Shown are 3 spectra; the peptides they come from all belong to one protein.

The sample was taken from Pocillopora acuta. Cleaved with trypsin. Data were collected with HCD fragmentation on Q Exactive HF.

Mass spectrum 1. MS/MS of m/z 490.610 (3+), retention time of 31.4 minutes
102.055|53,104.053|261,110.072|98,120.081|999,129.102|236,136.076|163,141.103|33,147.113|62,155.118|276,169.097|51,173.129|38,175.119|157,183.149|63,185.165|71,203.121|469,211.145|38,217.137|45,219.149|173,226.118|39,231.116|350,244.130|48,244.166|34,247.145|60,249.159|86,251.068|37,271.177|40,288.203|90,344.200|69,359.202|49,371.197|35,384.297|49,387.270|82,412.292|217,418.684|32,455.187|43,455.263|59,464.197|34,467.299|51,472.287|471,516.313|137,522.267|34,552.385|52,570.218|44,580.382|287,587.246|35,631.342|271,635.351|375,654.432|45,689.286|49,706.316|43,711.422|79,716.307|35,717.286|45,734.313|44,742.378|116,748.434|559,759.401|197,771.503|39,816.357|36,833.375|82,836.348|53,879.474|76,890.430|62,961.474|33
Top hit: KGLIPAMQDEVIR - 0.99
Peak identities:
m/z 102.055: imm. E
m/z 104.053: imm. M
m/z 141.103: b3-H2O++
m/z 169.097: b2-NH3
m/z 175.119: y1
m/z 271.177: y2-NH3
m/z 288.203: y2
m/z 371.197: y6-H2O++
m/z 384.297: a4
m/z 387.270: y3
m/z 412.292: b4
m/z 516.313: y4
m/z 552.385: a6
m/z 580.382: b6
m/z 631.342: y5
m/z 711.422: b7
m/z 742.378: y6-NH3
m/z 759.401: y6
m/z 961.474: y8

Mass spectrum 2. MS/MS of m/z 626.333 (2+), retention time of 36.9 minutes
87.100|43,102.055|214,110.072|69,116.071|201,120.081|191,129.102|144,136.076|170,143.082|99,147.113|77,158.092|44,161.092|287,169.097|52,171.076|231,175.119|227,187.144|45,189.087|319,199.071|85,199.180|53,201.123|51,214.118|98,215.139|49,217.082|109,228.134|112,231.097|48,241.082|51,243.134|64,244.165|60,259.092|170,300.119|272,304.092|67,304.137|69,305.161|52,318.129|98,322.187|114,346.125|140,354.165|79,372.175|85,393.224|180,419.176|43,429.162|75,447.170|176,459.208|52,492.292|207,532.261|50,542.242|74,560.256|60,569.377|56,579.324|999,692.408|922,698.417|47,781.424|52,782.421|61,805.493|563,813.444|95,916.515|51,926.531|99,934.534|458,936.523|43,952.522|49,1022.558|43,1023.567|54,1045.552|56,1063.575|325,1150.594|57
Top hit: TSEELLSVAFR - 0.99
Peak identities:
m/z 102.055: imm. E
m/z 120.081: imm. F
m/z 158.092: y1-NH3
m/z 161.092: a2
m/z 171.076: b2-H2O
m/z 175.119: y1
m/z 189.087: b2
m/z 199.071: SE-H2O internal
m/z 201.123: LS internal
m/z 215.139: EL-CO internal
m/z 217.082: SE internal
m/z 231.097: EE-CO internal
m/z 241.082: EE-H2O internal
m/z 243.134: EL internal
m/z 259.092: EE internal
m/z 300.119: b3-H2O
m/z 305.161: y2-NH3
m/z 318.129: b3
m/z 322.187: y2
m/z 346.125: SEE internal
m/z 354.165: EEL-H2O internal
m/z 372.175: EEL internal
m/z 393.224: y3
m/z 419.176: a4
m/z 429.162: b4-H2O
m/z 447.170: b4
m/z 459.208: SEEL internal
m/z 492.292: y4
m/z 532.261: a5
m/z 542.242: b5-H2O
m/z 560.256: b5
m/z 579.324: y5
m/z 692.408: y6
m/z 805.493: y7
m/z 916.515: y8-H2O
m/z 934.534: y8
m/z 1063.575: y9
Apparently also in the isolation window: VNILDEPIIAR (2+, m/z 626.87): b2 214.118, y5 569.377, y6 698.417, y7 813.444, y8 926.531

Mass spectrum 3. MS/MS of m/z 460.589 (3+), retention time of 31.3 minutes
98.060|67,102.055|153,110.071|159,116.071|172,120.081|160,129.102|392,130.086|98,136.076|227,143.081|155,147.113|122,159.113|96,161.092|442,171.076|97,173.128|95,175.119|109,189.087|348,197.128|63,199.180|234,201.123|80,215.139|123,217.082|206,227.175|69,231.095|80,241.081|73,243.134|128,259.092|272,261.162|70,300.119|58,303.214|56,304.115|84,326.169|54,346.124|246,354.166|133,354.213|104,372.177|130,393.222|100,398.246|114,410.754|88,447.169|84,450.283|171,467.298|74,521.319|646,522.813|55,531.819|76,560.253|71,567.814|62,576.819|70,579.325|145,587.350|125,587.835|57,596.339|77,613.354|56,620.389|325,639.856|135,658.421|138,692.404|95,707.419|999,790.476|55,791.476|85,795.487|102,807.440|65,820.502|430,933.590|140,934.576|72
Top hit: TSEELLSVAFRK - 0.99
Peak identities:
m/z 102.055: imm. E
m/z 120.081: imm. F
m/z 129.102: y1-H2O
m/z 130.086: y1-NH3
m/z 147.113: y1
m/z 161.092: a2
m/z 171.076: b2-H2O
m/z 173.128: LS-CO internal
m/z 189.087: b2
m/z 199.180: LL-CO internal
m/z 201.123: LS internal
m/z 215.139: EL-CO internal
m/z 217.082: SE internal
m/z 227.175: LL internal
m/z 231.095: EE-CO internal
m/z 241.081: EE-H2O internal
m/z 243.134: EL internal
m/z 259.092: EE internal
m/z 261.162: y4++
m/z 300.119: b3-H2O
m/z 303.214: y2
m/z 346.124: SEE internal
m/z 354.166: EEL-H2O internal
m/z 354.213: y6++
m/z 372.177: EEL internal
m/z 410.754: y7++
m/z 447.169: b4
m/z 450.283: y3
m/z 467.298: y8++
m/z 521.319: y4
m/z 522.813: y9-H2O++
m/z 531.819: y9++
m/z 560.253: b5
m/z 596.339: y10++
m/z 620.389: y5
m/z 639.856: y11++
m/z 707.419: y6
m/z 820.502: y7
m/z 933.590: y8

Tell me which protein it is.
EF-hand domain-containing protein (PMEA_00009191, A0AAU9WPM9, Pocillopora meandrina).

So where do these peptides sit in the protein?
TSEELLSVAFR (540-550), TSEELLSVAFRK (540-551), KGLIPAMQDEVIR (551-563).

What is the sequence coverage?
Sequence coverage: 24/572 residues, 4%.